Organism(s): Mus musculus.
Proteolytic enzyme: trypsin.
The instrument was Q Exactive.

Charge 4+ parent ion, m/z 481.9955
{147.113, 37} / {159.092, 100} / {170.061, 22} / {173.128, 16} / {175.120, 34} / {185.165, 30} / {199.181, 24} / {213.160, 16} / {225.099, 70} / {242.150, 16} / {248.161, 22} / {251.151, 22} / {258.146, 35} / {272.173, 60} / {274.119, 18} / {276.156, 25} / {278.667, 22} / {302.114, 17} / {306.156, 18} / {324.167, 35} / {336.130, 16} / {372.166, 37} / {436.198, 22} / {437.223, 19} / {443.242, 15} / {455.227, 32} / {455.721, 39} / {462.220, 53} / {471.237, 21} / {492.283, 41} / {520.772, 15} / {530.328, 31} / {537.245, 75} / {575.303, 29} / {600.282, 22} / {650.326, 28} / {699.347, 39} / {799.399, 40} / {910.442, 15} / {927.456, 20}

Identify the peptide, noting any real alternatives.
VSHFLDWIQSHIGEEK
ID confidence: almost certain

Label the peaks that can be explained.
y1 147.113 | y2 276.156 | y4 462.220 | y5 575.303 | y7 799.399 | y8 927.456 | y9^2 520.772 | b3 324.167 | b4 471.237 | b6 699.347 | y2-H2O 258.146 | y8-H2O^2 455.227 | y8-NH3^2 455.721 | b3-H2O 306.156 | a4 443.242 | int(SH) 225.099 | int(IQ) 242.150 | int(HI) 251.151 | int(DW-CO) 274.119 | int(DW) 302.114 | int(SHF) 372.166 | W immonium 159.092

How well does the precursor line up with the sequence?
That is an error of +2.6 ppm, since the calculated m/z is 481.9943.